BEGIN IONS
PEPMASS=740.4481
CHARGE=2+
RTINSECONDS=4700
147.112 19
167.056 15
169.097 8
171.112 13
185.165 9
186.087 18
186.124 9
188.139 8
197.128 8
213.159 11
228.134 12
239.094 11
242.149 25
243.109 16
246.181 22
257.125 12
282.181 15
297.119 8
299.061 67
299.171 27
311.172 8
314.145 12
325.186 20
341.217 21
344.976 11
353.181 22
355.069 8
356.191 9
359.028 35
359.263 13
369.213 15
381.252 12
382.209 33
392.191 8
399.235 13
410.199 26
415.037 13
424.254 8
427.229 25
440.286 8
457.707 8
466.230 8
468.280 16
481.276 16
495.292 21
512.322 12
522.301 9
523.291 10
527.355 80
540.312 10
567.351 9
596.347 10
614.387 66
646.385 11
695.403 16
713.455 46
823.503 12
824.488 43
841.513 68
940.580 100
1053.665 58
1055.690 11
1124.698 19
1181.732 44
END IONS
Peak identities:
mz,ion
147.112,y1 +K
246.181,y2 +V
359.263,y3 +L
527.355,y5 +PA
614.387,y6 +S
713.455,y7 +V
841.513,y8 +Q
940.580,y9 +V
1053.665,y10 +L
1124.698,y11 +A
1181.732,y12 +G
171.112,b2 +LG
299.171,b3 +Q
356.191,b4 +G
427.229,b5 +A
540.312,b6 +L
823.503,y8-H2O
824.488,y8-NH3
646.385,y13-H2O²⁺
410.199,b5-NH3
522.301,b6-H2O
523.291,b6-NH3
399.235,a5
512.322,a6
169.097,internal PA
185.165,internal LV-CO
186.087,internal GQ
213.159,internal LV
228.134,internal VQ
242.149,internal GAL
243.109,internal GQG
257.125,internal QGA
282.181,internal PAL
314.145,internal GQGA
341.217,internal LVQ
369.213,internal SPAL
440.286,internal LVQV
Leading candidate: LGQGALVQVSPALVK
How sure: firm, 99%
Next best: none close
PTMs: none | Formula: C67H118N18O19 | Precursor mass error: -0.3 ppm | Intensity explained: 69% | Bond coverage: 12 of 14 | Protein's organism: Rattus norvegicus | Precursor neutral mass: 1478.882 Da | Residues whose order the peaks leave open: L1-G2, P11-A12

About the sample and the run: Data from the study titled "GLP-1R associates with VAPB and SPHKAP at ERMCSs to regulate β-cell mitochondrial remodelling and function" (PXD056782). The specimen is from Rattus norvegicus. Digestion of the proteins employed trypsin. The instrument in this experiment was Q Exactive; ions were fragmented by HCD.